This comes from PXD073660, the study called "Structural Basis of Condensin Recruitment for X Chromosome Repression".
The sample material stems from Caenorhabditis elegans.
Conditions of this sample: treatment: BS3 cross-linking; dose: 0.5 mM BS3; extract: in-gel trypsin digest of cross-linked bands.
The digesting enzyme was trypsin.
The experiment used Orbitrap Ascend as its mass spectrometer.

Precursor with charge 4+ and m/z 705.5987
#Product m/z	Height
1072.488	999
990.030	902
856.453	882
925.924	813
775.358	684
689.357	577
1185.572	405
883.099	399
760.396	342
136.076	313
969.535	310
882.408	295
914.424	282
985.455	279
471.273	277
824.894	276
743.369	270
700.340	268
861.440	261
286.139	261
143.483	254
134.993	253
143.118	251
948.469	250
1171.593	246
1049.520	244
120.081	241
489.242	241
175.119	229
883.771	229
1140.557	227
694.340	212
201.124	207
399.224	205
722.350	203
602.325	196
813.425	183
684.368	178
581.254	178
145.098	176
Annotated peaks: y10 = 1072.49, b8 = 856.45, y17(2+) = 925.92, y14(2+) = 775.36, y11 = 1185.57, y24(3+) = 883.10, Imm-Y = 136.08, b9 = 969.54, y16(2+) = 882.41, y8 = 914.42, y9 = 985.46, y15(2+) = 824.89, b7 = 743.37, b11 = 1171.59, int. LS = 201.12, y6 = 684.37, a2 = 145.10
Sequences that fit:
1) ATDLRADLLSDVSNYISADDTAHDLK | fairly confident, 90%
PTMs: none
Molecular formula: C119H191N33O46
Calculated mass: 2818.3621 Da
Precursor mass error: +1.3 ppm
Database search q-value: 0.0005
Neutral mass: 2818.366 Da